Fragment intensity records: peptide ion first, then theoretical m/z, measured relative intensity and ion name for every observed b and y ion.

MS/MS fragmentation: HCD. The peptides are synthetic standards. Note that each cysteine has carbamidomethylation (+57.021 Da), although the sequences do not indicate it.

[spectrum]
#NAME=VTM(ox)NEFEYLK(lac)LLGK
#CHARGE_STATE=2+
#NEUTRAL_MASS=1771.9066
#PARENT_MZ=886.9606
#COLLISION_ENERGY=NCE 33
# mz RA Ion
147.113 90 y1
201.123 70 b2
204.134 100 y2
317.218 67 y3
348.159 16 b3
430.302 85 y4
591.244 15 b5
630.419 76 y5
743.503 24 y6
906.566 58 y7
1035.609 54 y8
1182.677 74 y9
1311.719 19 y10
1425.762 39 y11

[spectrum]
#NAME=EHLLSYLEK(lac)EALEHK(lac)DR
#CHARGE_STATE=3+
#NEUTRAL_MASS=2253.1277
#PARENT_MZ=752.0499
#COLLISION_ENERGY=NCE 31
# mz RA Ion
175.119 100 y1
267.109 20 b2
290.146 6 y2
380.193 11 b3
435.227 1 y6++
470.746 2 y7++
490.262 6 y3
493.277 2 b4
580.309 3 b5
593.311 5 b9++
627.321 10 y4
635.325 3 y9++
693.351 1 b11++
756.363 7 y5
837.920 1 y12++
856.456 3 b7
869.448 6 y6
881.436 6 y13++
937.978 6 y14++
940.485 5 y7
985.499 3 b8
994.520 2 y15++
1069.527 5 y8
1269.643 5 y9
1314.658 1 b10
1398.686 3 y10
1511.770 1 y11
1764.880 1 b14

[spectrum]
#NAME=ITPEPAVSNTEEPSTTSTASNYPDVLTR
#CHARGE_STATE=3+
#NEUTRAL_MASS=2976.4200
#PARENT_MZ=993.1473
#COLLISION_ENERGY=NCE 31
# mz RA Ion
175.119 21 y1
215.139 14 b2
276.167 20 y2
312.192 1 b3
350.703 4 y6++
389.251 22 y3
441.234 10 b4
488.319 21 y4
532.772 1 y9++
538.287 1 b5
603.346 7 y5
609.324 4 b6
700.399 100 y6
708.393 21 b7
763.378 2 y14++
795.425 3 b8
855.421 6 y16++
863.462 46 y7
909.468 1 b9
977.505 34 y8
1010.515 1 b10
1064.537 50 y9
1135.574 23 y10
1139.558 5 b11
1185.059 2 y22++
1220.577 3 y23++
1236.622 24 y11
1268.600 13 b12
1323.654 10 y12
1424.702 5 y13
1525.749 1 y14
1553.733 1 b15
1612.781 2 y15
1654.781 1 b16
1709.834 3 y16
1741.813 1 b17

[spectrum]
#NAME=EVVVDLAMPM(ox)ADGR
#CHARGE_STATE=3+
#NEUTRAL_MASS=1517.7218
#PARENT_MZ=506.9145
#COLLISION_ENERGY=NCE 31
# mz RA Ion
175.119 59 y1
229.118 48 b2
232.140 40 y2
328.187 34 b3
331.650 93 y6++
347.167 3 y3
418.204 23 y4
427.255 6 b4
542.282 13 b5
565.240 7 y5
655.366 21 b6
662.293 100 y6
726.403 3 b7
793.333 9 y7
857.444 18 b8
864.370 11 y8
1092.481 10 y10

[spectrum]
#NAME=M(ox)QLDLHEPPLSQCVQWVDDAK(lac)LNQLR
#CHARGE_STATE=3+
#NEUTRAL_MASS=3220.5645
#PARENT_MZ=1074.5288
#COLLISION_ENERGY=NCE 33
# mz RA Ion
175.119 100 y1
288.203 19 y2
883.398 34 b7
914.542 35 y7
1029.569 36 y8
1144.596 73 y9
1243.664 38 y10
1429.743 30 y11

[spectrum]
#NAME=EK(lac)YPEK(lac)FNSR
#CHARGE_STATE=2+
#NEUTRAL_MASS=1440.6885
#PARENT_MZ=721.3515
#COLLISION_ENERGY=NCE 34
# mz RA Ion
175.119 7 y1
262.151 2 y2
330.166 26 b2
376.194 5 y3
475.241 25 y7++
493.229 8 b3
523.262 10 y4
556.772 5 y8++
723.378 14 y5
852.421 13 y6
949.474 100 y7
1112.537 39 y8